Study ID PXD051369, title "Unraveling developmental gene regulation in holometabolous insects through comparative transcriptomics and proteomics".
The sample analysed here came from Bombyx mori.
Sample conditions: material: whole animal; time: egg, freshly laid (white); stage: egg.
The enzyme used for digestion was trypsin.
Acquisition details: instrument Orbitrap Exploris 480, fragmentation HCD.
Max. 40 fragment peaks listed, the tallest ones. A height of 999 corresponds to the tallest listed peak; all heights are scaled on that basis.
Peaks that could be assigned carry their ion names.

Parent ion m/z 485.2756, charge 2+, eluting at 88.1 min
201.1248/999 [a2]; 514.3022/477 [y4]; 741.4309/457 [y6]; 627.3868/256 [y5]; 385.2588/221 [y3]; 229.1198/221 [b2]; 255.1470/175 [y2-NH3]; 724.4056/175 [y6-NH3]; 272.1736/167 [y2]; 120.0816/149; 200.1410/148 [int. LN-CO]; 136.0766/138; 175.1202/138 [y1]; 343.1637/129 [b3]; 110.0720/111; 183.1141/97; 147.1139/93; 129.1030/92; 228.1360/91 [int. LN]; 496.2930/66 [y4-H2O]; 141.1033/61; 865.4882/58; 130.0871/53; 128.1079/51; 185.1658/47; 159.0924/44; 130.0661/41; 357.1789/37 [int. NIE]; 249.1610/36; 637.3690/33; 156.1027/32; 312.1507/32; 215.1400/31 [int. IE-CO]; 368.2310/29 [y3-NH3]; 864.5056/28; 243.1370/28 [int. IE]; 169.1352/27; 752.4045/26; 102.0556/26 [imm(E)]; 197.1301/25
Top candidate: DLNIELPR (prob. 99%)
Molecular formula: C42H72N12O14
Precursor mass error: +7.8 ppm
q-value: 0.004
Measured neutral mass: 968.537 Da